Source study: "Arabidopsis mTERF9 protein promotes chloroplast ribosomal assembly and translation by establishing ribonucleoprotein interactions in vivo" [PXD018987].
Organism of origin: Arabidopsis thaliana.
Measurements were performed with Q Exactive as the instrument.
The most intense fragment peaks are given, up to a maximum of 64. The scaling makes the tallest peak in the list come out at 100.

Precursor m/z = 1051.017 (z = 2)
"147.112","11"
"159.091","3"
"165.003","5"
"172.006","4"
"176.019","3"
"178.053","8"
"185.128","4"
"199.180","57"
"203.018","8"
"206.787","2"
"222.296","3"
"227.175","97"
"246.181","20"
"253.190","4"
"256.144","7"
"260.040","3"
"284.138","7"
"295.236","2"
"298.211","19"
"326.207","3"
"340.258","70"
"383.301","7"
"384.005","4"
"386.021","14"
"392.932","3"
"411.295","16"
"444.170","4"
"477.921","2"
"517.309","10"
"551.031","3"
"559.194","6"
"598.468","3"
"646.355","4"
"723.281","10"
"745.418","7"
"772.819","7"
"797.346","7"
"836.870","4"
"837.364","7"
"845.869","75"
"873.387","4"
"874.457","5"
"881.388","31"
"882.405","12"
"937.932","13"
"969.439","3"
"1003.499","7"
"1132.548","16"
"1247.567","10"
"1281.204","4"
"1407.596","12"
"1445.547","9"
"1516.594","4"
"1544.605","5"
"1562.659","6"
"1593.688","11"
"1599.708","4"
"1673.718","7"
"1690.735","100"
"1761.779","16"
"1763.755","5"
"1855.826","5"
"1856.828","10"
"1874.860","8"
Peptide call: LILAPWC[Carbamidomethyl]DEEEVERDVK
Reliability: near certain
Other possibilities: nothing close
Mods: carbamidomethylation on C7; Formula: C92H145N23O31S; Calculated monoisotopic mass: 2100.0198 Da; Explained intensity: 83%; Protein match: Proline--tRNA ligase, cytoplasmic (At3g62120, Q9M1R2); Stretches of unproven order: R14-D15
Matched peaks: 147.112 (y1) | 246.181 (y2) | 517.309 (y4) | 646.355 (y5) | 745.418 (y6) | 874.457 (y7) | 1003.499 (y8) | 1132.548 (y9) | 1247.567 (y10) | 1407.596 (y11) | 1593.688 (y12) | 797.346 (y12²⁺) | 1690.735 (y13) | 845.869 (y13²⁺) | 1761.779 (y14) | 881.388 (y14²⁺) | 1874.860 (y15) | 937.932 (y15²⁺) | 227.175 (b2) | 340.258 (b3) | 411.295 (b4) | 1855.826 (b15) | 1673.718 (y13-NH3) | 836.870 (y13-H2O²⁺) | 837.364 (y13-NH3²⁺) | 1856.828 (y15-H2O) | 969.439 (b16-NH3²⁺) | 199.180 (a2) | 383.301 (a4) | 185.128 (int LA) | 256.144 (int PW-CO) | 284.138 (int PW) | 298.211 (int ILA) | 444.170 (int PWC[Carbamidomethyl]) | 559.194 (int PWC[Carbamidomethyl]D) | 159.091 (W immonium)